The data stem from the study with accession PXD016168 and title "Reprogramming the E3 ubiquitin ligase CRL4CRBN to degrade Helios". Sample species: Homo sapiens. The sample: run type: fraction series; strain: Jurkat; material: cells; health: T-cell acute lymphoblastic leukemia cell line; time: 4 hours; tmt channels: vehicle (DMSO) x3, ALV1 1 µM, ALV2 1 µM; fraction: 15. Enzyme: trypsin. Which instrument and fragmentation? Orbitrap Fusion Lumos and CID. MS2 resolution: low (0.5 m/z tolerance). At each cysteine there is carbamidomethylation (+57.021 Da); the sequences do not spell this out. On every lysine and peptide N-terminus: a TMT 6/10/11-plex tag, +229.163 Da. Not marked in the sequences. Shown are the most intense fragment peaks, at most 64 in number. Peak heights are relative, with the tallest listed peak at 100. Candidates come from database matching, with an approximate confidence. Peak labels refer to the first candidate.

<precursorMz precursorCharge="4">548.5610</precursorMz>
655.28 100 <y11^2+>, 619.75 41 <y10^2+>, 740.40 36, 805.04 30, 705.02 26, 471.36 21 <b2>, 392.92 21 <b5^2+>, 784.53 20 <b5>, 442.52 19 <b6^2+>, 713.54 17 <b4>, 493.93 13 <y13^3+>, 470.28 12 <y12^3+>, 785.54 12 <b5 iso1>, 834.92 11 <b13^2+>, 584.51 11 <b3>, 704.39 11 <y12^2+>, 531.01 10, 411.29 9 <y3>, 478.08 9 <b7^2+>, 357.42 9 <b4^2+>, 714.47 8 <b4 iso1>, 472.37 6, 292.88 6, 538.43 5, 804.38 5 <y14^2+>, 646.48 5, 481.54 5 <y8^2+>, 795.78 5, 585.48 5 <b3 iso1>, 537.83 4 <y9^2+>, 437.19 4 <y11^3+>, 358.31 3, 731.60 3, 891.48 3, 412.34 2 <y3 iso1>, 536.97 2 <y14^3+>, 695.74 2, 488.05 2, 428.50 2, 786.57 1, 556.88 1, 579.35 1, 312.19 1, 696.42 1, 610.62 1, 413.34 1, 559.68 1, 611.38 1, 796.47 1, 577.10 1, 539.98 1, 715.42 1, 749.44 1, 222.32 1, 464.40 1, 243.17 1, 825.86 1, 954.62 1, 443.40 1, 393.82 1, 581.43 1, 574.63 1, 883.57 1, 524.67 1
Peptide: QILEAVAYLHENGIVHR - firm, 99%
Precursor error: +1.7 ppm | Intensity explained: 68% | Backbone bonds with an ion: 10 of 16 | Organism: Homo sapiens | Measured neutral mass: 2190.215 Da | Residues the ladder does not order: Q1-I2, H10-G13, V15-R17